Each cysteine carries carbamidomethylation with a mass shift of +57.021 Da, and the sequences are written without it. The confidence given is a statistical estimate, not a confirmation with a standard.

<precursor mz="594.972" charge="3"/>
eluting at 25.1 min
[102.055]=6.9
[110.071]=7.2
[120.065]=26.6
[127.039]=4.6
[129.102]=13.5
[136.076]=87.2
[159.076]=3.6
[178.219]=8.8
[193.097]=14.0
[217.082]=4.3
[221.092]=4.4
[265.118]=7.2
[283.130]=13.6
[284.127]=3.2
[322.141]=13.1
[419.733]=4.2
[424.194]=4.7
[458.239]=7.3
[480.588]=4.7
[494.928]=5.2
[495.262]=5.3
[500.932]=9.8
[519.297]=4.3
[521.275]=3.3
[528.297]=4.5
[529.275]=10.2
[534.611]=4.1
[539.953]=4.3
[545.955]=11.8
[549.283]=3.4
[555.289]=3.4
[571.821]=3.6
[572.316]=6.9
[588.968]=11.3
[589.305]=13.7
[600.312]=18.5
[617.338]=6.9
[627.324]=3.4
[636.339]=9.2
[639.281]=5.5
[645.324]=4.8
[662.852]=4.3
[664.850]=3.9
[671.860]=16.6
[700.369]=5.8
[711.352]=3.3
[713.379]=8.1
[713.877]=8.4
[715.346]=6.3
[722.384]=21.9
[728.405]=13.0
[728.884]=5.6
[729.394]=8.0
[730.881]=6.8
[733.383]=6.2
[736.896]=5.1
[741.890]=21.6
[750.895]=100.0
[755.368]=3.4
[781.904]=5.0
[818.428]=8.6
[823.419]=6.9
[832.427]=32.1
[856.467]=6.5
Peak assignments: y1 +T 120.065, y2 +Y 283.130, b4 458.239, b5 +A 529.275, b6 +A 600.312, b7 +K 728.405, b8 +Q 856.467, b11++ +KAS 571.821, b12++ +E 636.339, b13++ +A 671.860, b14++ +T 722.384, b15++ +G 750.895, b16++ +Y 832.427, y1-H2O 102.055, y2-H2O 265.118, y3-H2O 322.141, b8-H2O++ 419.733, b10-H2O++ 519.297, b13-H2O++ 662.852, b14-H2O++ 713.379, b14-NH3++ 713.877, b15-H2O++ 741.890, b16-H2O++ 823.419, a6 572.316, parent-H2O+++ 588.968, int(AS) 159.076, int(GY-CO) 193.097, int(SE) 217.082, int(GY) 221.092, Y immonium 136.076, parent-H2O+++ isotope 589.305
Leading candidate: RTAEAAKQKASEATGYT
Match confidence: 99%
Not ruled out: none in contention
Modifications: none | Chemical formula: C74H123N23O28 | Monoisotopic mass: 1781.8908 Da | Bond coverage: 11 of 16 | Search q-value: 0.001 | Protein match: Uncharacterized protein (LOC123411867, A0A8I6WD63) | Residues whose order the peaks leave open: R1-E4, K9-S11

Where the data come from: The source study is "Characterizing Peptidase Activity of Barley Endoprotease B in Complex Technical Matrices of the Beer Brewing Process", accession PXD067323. Species listed for the study: Hordeum vulgare subsp. vulgare and Komagataella phaffii. Barley, malt, wort and beer extracts buffer-exchanged (10 kDa), incubated with r-HvEPB or water (42 °C, 24 h), heat-inactivated; <10 kDa peptidome permeate collected, dried; LC-MS/MS on Orbitrap Fusion Lumos. The peptides went into the measurement without being digested by a protease. Instrument: Orbitrap Fusion Lumos; fragmentation: HCD.